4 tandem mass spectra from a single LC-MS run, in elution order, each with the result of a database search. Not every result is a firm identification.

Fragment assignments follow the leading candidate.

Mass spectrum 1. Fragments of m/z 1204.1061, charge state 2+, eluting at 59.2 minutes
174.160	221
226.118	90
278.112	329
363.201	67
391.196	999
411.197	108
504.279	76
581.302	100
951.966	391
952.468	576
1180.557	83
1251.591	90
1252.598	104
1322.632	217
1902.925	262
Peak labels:
226.118: internal PQ
278.112: b2+
363.201: a3+
391.196: b3+
411.197: internal PQGQ
504.279: b4+
581.302: internal PQGQAV
951.966: y19++
952.468: y19++ iso1
1180.557: y11+
1251.591: y12+
1252.598: y12+ iso1
1322.632: y13+
1902.925: y19+
Peptide matches: {"NYLIPQGQAVAATEANTAAFEAR selected as M+1": "high, 90%"}
Calculated mass: 2405.1975 Da | Measured neutral mass: 2406.198 Da (M+1 peak) | Residues whose order the peaks leave open: N1-Y2, P5-V10, T13-R23

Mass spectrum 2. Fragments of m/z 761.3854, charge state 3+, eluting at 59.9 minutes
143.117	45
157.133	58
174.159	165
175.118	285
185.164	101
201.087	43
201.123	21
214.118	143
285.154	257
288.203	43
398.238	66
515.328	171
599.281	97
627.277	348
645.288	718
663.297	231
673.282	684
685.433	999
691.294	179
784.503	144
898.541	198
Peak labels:
175.118: y1+
214.118: b3+
285.154: b4+
288.203: y2+
398.238: b5+
515.328: y4+
685.433: y6+
784.503: y7+
898.541: y8+
Peptide matches: {"AAAALDGVN(deam)GANDDQNVGINILR": "moderate, 70%", "AAAALDGVNGAN(deam)DDQNVGINILR": "very low, 15%"}
Measured neutral mass: 2281.134 Da

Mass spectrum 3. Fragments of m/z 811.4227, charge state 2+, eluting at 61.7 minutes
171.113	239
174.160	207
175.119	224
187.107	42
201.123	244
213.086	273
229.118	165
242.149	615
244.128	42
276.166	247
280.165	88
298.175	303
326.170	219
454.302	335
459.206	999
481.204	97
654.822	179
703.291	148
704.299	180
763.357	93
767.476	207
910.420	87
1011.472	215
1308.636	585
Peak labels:
175.119: y1+
242.149: b3+
276.166: y2+
280.165: internal PSI-H2O
298.175: internal PSI
654.822: y12++
763.357: y7+
910.420: y8+
1011.472: y9+
1308.636: y12+
Peptide matches: {"AGIAPSITFGLDSDTR selected as M+1": "high, 90%"}
Calculated mass: 1619.8155 Da | Measured neutral mass: 1620.831 Da (M+1 peak) | Residues whose order the peaks leave open: A1-I3, P5-I7, G10-D14

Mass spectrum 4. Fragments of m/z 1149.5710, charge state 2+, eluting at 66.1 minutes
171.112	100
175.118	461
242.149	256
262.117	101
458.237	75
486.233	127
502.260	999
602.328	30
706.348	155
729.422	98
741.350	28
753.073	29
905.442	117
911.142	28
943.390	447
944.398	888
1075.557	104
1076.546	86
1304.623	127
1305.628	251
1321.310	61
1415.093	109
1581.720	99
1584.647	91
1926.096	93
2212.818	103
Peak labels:
171.112: b2+
175.118: y1+
242.149: b3+
262.117: internal FN
486.233: b5-NH3+
502.260: y4+
602.328: b6+
706.348: y6+
905.442: y8+
1075.557: y10+
1304.623: y12+
1305.628: y12+ iso1
1581.720: y14+
Peptide matches: {"VAAFNVLNYDNGLAQGFPTER selected as M+2": "high, 95%"}
Calculated mass: 2295.1284 Da | Measured neutral mass: 2297.127 Da (M+2 peak) | Residues whose order the peaks leave open: V1-A2, F4-V6, N8-Y9, D10-N11, G12-L13, A14-Q15, G16-F17, P18-E20

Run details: Ancient dental calculus from individuals of the western Eurasian steppe, from the Eneolithic to the Late Bronze Age, was analysed by shotgun palaeoproteomics. The aim was to detect dietary milk proteins and their animal source, and to test whether dairying began at the start of the Early Bronze Age. Each run is one individual's calculus extract. Experimental condition: organism: Homo sapiens; material: dental calculus (ancient). Proteolytic enzyme: trypsin. Measured on Q Exactive HF.